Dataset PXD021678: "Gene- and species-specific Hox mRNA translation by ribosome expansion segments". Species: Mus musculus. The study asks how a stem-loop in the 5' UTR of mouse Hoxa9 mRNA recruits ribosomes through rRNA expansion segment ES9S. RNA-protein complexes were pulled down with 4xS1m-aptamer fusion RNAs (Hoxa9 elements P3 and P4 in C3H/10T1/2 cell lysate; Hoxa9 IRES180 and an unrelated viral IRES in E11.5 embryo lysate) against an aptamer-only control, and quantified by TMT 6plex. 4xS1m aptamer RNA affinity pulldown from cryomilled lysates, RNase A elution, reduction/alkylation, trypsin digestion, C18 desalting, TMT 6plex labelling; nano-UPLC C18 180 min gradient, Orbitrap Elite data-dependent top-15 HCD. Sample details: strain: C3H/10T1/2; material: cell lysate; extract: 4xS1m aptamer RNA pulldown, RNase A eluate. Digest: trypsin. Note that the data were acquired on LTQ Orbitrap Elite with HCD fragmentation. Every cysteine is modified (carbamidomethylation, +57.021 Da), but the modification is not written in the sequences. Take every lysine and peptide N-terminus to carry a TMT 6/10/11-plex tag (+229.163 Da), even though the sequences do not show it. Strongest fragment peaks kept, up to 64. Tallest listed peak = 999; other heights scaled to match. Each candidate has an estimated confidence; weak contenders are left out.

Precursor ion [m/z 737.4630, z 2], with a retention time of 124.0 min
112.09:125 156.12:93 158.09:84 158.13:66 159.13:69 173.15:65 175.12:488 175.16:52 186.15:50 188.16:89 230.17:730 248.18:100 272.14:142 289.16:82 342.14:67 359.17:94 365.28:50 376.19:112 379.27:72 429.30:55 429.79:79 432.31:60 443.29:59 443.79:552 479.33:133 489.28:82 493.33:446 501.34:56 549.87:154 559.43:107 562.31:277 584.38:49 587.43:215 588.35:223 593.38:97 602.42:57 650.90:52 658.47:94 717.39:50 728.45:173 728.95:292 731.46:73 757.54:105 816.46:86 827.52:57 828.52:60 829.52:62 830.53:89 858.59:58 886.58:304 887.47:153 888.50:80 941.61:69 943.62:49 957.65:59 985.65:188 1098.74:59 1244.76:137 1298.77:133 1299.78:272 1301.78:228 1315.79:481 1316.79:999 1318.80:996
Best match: KAVEVISNR (high, 99%)
PTMs: only the fixed ones
Elemental formula: C59[13C]8H118N16[15N]2O18
Mass error: +2.3 ppm
Backbone bonds with an ion: 8 of 8
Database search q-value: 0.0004
Taxon: Mus musculus
Ions assigned: {"175.12": "y1", "289.16": "y2", "376.19": "y3", "489.28": "y4", "588.35": "y5", "717.39": "y6", "816.46": "y7", "587.43": "b1", "757.54": "b3", "886.58": "b4", "443.79": "b4(2+)", "985.65": "b5", "493.33": "b5(2+)", "1098.74": "b6", "549.87": "b6(2+)", "593.38": "b7(2+)", "158.09": "y1-NH3", "272.14": "y2-NH3", "359.17": "y3-NH3", "584.38": "b7-H2O(2+)", "559.43": "a1", "957.65": "a5", "728.45": "parent-H2O(2+)", "728.95": "parent-NH3(2+)", "112.09": "imm. R-NH3", "230.17": "cleaved tag"}